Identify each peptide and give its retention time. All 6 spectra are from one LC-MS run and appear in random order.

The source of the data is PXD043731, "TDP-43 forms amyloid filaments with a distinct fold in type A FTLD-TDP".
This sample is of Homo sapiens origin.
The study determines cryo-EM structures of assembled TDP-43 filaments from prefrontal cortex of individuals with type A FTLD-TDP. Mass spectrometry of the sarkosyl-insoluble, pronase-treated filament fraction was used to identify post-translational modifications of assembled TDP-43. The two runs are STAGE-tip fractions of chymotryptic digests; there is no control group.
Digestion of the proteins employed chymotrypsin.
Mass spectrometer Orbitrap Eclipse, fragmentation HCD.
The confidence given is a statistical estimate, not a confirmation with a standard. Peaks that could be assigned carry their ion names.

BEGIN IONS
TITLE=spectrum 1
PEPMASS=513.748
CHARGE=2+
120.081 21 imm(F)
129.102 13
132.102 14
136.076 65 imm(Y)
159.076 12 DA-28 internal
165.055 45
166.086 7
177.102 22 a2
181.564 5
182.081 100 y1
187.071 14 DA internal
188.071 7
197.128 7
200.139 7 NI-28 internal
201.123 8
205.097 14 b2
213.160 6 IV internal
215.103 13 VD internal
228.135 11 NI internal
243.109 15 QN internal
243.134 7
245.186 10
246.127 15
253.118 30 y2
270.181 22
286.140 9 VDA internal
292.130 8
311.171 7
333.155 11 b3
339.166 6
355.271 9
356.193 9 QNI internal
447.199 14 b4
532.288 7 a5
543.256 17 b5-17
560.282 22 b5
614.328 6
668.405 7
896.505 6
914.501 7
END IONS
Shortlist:
* GFQNIVDAY, near certain
Retention time: 81.2 min

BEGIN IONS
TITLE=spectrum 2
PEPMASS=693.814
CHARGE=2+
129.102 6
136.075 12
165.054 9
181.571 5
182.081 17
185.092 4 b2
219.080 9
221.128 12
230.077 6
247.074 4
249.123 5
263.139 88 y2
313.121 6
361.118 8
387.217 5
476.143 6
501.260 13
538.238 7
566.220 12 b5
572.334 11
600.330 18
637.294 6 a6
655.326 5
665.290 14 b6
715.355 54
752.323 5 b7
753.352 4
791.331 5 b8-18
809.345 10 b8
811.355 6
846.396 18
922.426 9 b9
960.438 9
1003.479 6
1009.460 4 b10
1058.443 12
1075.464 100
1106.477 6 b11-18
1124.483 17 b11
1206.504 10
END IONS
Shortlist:
* SPEHDVSGISDPF, near certain
Retention time: 64.1 min

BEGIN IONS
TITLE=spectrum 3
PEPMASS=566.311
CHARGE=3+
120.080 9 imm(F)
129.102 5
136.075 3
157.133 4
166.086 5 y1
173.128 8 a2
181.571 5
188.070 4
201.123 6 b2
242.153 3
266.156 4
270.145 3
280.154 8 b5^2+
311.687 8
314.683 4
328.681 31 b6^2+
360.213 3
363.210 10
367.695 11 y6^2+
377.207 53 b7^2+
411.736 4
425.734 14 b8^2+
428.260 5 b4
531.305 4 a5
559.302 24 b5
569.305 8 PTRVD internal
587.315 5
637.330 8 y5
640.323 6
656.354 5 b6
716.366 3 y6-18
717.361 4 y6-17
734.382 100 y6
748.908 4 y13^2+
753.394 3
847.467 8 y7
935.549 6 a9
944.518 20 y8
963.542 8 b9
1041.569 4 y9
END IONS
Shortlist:
* SLARMPPPLPTRVDF, near certain
Retention time: 88.4 min

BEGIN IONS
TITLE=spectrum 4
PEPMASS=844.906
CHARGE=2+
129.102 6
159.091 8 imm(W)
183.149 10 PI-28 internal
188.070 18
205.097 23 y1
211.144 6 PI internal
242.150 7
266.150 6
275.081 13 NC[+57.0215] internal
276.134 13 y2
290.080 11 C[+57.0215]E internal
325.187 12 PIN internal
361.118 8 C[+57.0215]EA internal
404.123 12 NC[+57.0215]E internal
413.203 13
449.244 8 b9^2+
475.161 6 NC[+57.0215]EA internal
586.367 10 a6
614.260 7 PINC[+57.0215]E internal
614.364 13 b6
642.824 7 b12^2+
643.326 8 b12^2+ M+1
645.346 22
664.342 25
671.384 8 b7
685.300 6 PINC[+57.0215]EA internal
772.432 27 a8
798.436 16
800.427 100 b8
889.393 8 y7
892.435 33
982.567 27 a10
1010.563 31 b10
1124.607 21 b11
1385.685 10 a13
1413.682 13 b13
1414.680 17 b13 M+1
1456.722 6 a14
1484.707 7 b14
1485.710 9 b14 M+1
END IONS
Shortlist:
* RTLGSVGEPINC[+57.0215]EAW, near certain
Retention time: 72.9 min

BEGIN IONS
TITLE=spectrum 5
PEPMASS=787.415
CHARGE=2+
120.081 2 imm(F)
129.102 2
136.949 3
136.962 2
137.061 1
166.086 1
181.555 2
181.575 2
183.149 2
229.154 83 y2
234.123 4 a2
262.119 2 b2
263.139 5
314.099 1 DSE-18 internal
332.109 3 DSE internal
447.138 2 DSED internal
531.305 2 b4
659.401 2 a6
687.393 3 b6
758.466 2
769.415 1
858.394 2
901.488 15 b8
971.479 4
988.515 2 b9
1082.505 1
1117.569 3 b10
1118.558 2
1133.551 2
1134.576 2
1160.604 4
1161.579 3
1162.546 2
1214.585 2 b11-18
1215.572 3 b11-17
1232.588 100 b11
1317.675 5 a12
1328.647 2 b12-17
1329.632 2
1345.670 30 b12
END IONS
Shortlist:
* NFIRGVVDSEDLPL, near certain
Retention time: 103.1 min

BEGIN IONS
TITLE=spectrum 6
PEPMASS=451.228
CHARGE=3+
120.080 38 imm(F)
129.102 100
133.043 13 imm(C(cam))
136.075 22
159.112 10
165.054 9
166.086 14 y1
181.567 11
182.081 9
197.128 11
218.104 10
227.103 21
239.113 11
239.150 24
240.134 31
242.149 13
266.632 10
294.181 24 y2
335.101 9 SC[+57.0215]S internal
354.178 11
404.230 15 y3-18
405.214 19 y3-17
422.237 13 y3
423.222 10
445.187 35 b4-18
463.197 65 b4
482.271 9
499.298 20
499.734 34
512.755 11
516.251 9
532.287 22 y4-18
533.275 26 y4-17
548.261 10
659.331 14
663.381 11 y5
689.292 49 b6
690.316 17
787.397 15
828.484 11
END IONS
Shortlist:
* KSC[+57.0215]SPELQQKF, near certain
Retention time: 30.0 min